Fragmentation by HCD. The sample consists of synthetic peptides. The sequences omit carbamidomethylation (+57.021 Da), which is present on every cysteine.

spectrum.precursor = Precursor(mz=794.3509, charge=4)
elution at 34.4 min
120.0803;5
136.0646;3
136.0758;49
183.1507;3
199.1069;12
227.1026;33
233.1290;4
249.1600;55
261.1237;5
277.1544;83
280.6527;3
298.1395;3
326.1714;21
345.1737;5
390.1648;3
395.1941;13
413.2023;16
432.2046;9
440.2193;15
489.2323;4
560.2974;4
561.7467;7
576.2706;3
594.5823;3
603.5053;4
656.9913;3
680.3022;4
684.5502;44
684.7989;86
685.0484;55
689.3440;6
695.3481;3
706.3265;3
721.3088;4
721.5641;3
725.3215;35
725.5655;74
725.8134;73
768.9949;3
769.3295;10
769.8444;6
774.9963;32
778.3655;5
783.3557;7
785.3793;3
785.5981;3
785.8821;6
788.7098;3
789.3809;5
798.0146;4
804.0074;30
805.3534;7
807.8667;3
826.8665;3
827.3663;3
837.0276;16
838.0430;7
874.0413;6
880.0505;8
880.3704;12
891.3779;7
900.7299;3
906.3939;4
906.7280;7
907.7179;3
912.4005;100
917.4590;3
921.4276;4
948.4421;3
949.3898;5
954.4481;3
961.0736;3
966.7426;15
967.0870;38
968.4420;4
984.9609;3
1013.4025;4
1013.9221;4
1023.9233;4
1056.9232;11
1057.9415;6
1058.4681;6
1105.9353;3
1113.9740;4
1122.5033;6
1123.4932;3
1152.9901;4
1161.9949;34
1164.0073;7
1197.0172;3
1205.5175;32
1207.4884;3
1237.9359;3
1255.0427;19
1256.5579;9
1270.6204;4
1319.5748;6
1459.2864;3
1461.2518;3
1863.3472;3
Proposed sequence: YLYPEVSPLSEDEDRGSDSSGSDEKPCR (confidence 99%)
Modifications: only the fixed ones; Formula: C131H200N36O54S; Bond coverage: 16 of 27; Order not fixed by the main ion series: Y1-L2, P8-L9, E11-D12, R15-D18, G21-D23, P26-R28
Annotated peaks: 136.0758: imm. Y | 199.1069: internal-PE-CO | 227.1026: internal-PE | 233.1290: internal-YP-CO | 249.1600: a2 | 261.1237: internal-YP | 277.1544: b2 | 280.6527: y4++ | 326.1714: internal-PEV | 345.1737: y5++ | 390.1648: internal-YPE | 413.2023: internal-PEVS | 432.2046: y3 | 440.2193: b3 | 489.2323: internal-YPEV | 560.2974: y4 | 561.7467: y10++ | 594.5823: y16+++ | 684.5502: y25++++ | 684.7989: y25++++ M+1 | 685.0484: y25++++ M+2 | 689.3440: y5 | 769.3295: y14++ | 774.9963: y21+++ | 804.0074: y22+++ | 826.8665: y15++ | 827.3663: y15++ M+1 | 837.0276: y23+++ | 880.0505: y24+++ | 891.3779: y16++ | 912.4005: y25+++ | 966.7426: y26+++ | 1013.4025: y18++ | 1056.9232: y19++ | 1113.9740: b20++ | 1122.5033: y10 | 1152.9901: y21-H2O++ | 1161.9949: y21++ | 1197.0172: y22-NH3++ | 1205.5175: y22++ | 1255.0427: y23++ | 1319.5748: y24++